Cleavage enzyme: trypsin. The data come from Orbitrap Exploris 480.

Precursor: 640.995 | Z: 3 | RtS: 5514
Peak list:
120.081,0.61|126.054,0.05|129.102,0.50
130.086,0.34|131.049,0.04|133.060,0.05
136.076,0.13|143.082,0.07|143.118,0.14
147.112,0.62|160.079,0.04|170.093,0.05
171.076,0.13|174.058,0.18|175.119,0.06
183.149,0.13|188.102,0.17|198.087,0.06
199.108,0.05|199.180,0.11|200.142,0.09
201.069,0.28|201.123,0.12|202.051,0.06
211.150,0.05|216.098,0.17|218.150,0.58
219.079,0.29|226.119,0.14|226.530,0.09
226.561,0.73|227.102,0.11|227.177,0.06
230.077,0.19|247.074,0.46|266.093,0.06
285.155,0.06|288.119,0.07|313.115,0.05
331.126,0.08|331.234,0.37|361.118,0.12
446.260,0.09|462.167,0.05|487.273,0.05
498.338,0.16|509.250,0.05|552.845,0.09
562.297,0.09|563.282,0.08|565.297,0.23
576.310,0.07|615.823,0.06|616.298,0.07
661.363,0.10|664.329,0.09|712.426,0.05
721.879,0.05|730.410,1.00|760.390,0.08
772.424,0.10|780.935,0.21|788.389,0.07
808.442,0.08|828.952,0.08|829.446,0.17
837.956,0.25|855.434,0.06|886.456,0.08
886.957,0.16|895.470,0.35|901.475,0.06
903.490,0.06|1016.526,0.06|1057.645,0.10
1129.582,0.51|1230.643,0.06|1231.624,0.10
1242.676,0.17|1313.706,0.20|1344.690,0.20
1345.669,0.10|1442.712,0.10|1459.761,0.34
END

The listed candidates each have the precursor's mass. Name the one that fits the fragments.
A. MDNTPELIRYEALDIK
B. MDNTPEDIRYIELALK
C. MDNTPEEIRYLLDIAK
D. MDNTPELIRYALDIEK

C fits best. Matching the b and y ions to the spectrum gives 8 for A, 9 for B, 12 for C and 8 for D.

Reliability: 99%
Annotated peaks: 147.112 is y1 | 218.150 is y2 | 331.234 is y3 | 446.260 is y4 | 552.845 is y9²⁺ | 730.410 is y12²⁺ | 780.935 is y13²⁺ | 837.956 is y14²⁺ | 895.470 is y15²⁺ | 247.074 is b2 | 361.118 is b3 | 462.167 is b4 | 129.102 is y1-H2O | 130.086 is y1-NH3 | 201.123 is y2-NH3 | 772.424 is y13-NH3²⁺ | 828.952 is y14-H2O²⁺ | 829.446 is y14-NH3²⁺ | 886.456 is y15-H2O²⁺ | 886.957 is y15-NH3²⁺ | 219.079 is a2 | 188.102 is internal NT-CO | 198.087 is internal NT-H2O | 199.108 is internal TP | 199.180 is internal LL-CO | 216.098 is internal NT | 227.102 is internal PE | 227.177 is internal LL | 230.077 is internal DN | 313.115 is internal DNT-H2O | 331.126 is internal DNT | 562.297 is internal EIRY | 788.389 is internal PEEIRY | 136.076 is imm Y